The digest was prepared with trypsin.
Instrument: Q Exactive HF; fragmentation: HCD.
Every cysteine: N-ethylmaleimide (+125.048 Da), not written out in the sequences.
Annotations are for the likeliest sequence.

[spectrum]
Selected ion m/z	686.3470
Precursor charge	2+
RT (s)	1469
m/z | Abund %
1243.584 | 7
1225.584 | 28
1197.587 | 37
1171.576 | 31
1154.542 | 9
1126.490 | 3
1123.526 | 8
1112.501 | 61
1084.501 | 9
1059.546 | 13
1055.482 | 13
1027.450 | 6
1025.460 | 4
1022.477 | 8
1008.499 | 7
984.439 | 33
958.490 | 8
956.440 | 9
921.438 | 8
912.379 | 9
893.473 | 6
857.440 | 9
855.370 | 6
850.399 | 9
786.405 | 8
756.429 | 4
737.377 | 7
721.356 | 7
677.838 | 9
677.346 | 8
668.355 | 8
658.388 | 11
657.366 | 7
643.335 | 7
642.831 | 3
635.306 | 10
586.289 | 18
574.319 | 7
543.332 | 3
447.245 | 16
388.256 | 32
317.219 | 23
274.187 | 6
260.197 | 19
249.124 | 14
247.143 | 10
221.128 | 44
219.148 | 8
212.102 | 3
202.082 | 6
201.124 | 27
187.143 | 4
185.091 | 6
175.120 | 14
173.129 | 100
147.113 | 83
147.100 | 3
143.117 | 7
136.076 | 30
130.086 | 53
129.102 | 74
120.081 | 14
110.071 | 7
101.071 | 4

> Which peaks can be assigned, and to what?
| m/z | ion |
|---|---|
| 129.10 | y1-H2O |
| 130.09 | y1-NH3 |
| 136.08 | Imm-Y |
| 147.11 | y1 |
| 173.13 | a2 |
| 201.12 | b2 |
| 260.20 | y2 |
| 317.22 | y3 |
| 388.26 | y4 |
| 447.25 | y8++ |
| 574.32 | y6 |
| 586.29 | y10++ |
| 635.31 | b5 |
| 642.83 | y11++ |
| 677.35 | prec-H2O++ |
| 677.84 | prec-NH3++ |
| 737.38 | y7 |
| 893.47 | y8 |
| 956.44 | a8 |
| 984.44 | b8 |
| 1008.50 | y9 |
| 1055.48 | b9 |
| 1084.50 | a10 |
| 1112.50 | b10 |
| 1154.54 | y10-NH3 |
| 1171.58 | y10 |
| 1197.59 | a11 |
| 1225.58 | b11 |

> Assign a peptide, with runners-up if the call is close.
SLYDRYGEAGLK
Confidence: 0.99
Close rivals: none

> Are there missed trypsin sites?
The peptide has 1, after R5.

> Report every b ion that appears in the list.
b2, b5, b8, b9, b10 and b11.

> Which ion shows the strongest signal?
You are looking at a2 at m/z 173.129, which corresponds to the first 2 residues (SL), charge 1+, minus CO.

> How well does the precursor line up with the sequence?
The error is -2.6 ppm, given a calculated m/z of 686.3488.